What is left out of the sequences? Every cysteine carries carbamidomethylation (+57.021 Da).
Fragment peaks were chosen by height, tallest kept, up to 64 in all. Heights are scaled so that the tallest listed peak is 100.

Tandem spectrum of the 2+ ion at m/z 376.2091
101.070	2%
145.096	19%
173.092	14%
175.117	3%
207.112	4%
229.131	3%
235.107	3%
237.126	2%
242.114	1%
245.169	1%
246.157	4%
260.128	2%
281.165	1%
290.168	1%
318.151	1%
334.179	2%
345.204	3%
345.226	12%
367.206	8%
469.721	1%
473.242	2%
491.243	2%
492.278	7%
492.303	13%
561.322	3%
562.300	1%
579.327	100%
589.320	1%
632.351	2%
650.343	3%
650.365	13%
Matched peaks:
175.117,y1
246.157,y2
345.226,y3
579.327,y5
290.168,y5++
650.365,y6
173.092,b2
260.128,b3
229.131,y2-NH3
561.322,y5-H2O
562.300,y5-NH3
281.165,y5-H2O++
632.351,y6-H2O
242.114,b3-H2O
145.096,a2
367.206,precursor-H2O++
207.112,internal-SF-CO
235.107,internal-SF
334.179,internal-SFV
Best candidate: TASFVAR
Chance of being right: 99%
Next best: none found
Modified residues: none | Molecular formula: C33H54N10O10 | Precursor error: +1.6 ppm | Cleavages seen: 6 of 6 | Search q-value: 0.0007

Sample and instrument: The specimen is from Homo sapiens. Conditions of this sample: strain: 585A1 induced pluripotent stem cell line; material: cells. Proteins were subjected to digestion with trypsin. Measured on TripleTOF 5600.